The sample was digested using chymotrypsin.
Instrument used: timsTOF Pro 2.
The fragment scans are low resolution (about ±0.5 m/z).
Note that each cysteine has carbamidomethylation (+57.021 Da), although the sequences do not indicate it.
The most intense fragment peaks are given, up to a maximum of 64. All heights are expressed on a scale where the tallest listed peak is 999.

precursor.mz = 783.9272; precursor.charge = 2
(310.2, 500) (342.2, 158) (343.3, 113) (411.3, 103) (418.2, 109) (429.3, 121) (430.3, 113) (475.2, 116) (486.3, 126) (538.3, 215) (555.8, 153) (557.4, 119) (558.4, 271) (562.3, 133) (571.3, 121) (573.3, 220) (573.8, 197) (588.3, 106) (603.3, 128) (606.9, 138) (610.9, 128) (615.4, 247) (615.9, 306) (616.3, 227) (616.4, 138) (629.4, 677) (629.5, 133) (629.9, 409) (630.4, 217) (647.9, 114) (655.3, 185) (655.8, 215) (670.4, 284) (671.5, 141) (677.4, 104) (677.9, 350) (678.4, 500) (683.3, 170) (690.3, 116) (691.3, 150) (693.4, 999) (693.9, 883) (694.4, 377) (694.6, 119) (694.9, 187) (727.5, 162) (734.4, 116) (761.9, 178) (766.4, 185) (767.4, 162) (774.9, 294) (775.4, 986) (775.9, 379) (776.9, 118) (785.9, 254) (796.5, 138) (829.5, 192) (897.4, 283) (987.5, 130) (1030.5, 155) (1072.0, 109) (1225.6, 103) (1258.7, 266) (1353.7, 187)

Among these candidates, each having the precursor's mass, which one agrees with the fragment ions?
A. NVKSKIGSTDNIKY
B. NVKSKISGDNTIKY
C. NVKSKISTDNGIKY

Option A.

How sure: 99%
Annotated peaks: 310.2 y2, 897.4 y8, 1225.6 y11, 1353.7 y12, 677.4 y12++, 342.2 b3, 429.3 b4, 557.4 b5, 670.4 b6, 727.5 b7, 1030.5 b10, 629.4 b12++, 693.4 b13++, 411.3 b4-H2O, 796.5 b8-H2O, 774.9 p-H2O++, 671.5 b6 13C